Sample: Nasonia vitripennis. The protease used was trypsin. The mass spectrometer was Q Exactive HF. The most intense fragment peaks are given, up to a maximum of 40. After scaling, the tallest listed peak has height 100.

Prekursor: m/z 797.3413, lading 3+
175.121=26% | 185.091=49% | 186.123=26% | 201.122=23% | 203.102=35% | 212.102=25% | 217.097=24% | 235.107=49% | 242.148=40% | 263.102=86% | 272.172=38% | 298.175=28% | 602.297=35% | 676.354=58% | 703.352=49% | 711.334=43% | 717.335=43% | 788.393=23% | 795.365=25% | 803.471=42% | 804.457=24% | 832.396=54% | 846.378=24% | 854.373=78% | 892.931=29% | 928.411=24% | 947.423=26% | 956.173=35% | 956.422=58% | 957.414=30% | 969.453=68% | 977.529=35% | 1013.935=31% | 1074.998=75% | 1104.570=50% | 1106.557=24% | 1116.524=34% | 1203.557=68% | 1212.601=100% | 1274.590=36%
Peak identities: y1 (175.121) | y2 (272.172) | y6 (703.352) | y7 (832.396) | y8 (969.453) | y9 (1116.524) | y10 (1203.557) | y11 (1274.590) | y12++ (711.334) | y15++ (854.373) | y17++ (956.422) | y18++ (1013.935) | b2 (263.102) | y17-H2O++ (947.423) | a2 (235.107)
Interpretation: FDTDGFNGDFASFHETGC[Carbamidomethyl]IPR
Probability correct: 99%
Other possibilities: -
Modifications: carbamidomethylation on C18
Formula: C105H144N28O35S
Calculated monoisotopic mass: 2389.0070 Da
Bonds covered: 13 of 20
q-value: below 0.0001
Organism: Nasonia vitripennis
Precursor neutral mass: 2389.002 Da